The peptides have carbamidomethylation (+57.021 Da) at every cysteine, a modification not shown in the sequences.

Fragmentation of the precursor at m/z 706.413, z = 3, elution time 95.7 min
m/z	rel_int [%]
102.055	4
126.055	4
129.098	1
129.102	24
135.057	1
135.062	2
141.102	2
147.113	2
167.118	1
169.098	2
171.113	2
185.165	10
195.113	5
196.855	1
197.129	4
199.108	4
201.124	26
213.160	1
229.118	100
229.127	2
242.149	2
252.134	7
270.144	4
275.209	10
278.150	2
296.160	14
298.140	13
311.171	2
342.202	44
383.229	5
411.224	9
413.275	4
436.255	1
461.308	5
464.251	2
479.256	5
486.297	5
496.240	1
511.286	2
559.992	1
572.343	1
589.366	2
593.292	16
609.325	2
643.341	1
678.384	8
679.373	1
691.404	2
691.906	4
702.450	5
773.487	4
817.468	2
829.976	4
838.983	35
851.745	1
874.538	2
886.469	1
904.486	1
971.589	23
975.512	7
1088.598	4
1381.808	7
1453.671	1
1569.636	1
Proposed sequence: VELVPPTPAEIPTAIQSVKK (confidence 99%)
Calculated monoisotopic mass: 2116.2144 Da; Explained intensity: 88%; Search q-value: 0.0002; Protein's organism: Mus musculus; Precursor neutral mass: 2116.217 Da
Peak annotations: 102.055 Imm-E | 129.102 y1-18 | 141.102 int(PA-28) | 147.113 y1 | 167.118 int(PP-28) | 169.098 int(PA) | 171.113 int(PT-28) | 185.165 int(LV-28) | 195.113 int(PP) | 197.129 int(VP) | 199.108 int(PT) | 201.124 a2 | 213.160 int(LV) | 229.118 b2 | 242.149 int(IQ) | 252.134 int(TPA-18) | 270.144 int(TPA) | 275.209 y2 | 278.150 int(PPT-18) | 296.160 int(PPT) | 298.140 int(PAE) | 342.202 b3 | 383.229 int(IPTA) | 411.224 int(PAEI) | 461.308 y4 | 464.251 int(PPTPA) | 486.297 y9^2 | 496.240 int(PTPAE) | 511.286 int(PTAIQ) | 572.343 y5-17 | 589.366 y5 | 593.292 int(PPTPAE) | 609.325 int(PTPAEI) | 691.404 y13^2 | 702.450 y6 | 773.487 y7 | 829.976 y16-18^2 | 838.983 y16^2 | 874.538 y8 | 971.589 y9 | 1381.808 y13

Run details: The biological material was derived from Mus musculus. Conditions of this sample: fraction: SAX fraction pH 11. Proteolytic enzyme: trypsin. Peptides were fragmented with HCD.